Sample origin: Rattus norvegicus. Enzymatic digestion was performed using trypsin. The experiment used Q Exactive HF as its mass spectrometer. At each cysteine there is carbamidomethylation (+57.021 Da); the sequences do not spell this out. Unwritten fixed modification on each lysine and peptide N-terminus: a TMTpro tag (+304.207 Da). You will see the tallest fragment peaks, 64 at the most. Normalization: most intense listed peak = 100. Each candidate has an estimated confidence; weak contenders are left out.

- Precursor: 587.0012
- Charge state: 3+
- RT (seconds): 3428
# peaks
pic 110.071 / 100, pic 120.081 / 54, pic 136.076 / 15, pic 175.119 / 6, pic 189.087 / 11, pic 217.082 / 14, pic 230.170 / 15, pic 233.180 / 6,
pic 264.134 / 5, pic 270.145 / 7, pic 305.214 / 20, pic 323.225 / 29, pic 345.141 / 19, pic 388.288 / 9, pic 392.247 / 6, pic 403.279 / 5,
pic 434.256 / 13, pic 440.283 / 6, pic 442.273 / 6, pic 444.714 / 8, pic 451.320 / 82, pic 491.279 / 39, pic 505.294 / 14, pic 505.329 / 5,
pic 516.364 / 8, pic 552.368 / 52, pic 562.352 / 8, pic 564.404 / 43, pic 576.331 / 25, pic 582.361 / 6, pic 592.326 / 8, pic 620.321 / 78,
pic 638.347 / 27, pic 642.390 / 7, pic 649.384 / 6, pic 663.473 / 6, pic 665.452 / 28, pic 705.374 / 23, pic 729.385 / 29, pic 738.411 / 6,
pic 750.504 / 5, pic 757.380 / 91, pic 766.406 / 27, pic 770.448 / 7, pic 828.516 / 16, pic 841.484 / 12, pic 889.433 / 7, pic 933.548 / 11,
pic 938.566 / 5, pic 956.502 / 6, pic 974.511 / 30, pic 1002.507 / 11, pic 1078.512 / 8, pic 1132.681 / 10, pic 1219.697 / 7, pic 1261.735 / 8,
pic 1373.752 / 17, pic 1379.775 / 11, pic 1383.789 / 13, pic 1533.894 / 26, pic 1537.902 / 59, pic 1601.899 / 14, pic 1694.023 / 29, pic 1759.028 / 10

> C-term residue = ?
K = lysine.

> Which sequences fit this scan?
* GEFQQDSVLK (prob. 98%)

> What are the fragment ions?
120.081 immonium F, 305.214 whole tag, 451.320 y1, 491.279 b2, 564.404 y2, 638.347 b3, 663.473 y3, 738.411 a4, 750.504 y4, 766.406 b4, 1078.512 b7-H2O

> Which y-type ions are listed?
y1, y2, y3 and y4.

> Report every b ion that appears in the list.
b2, b3 and b4.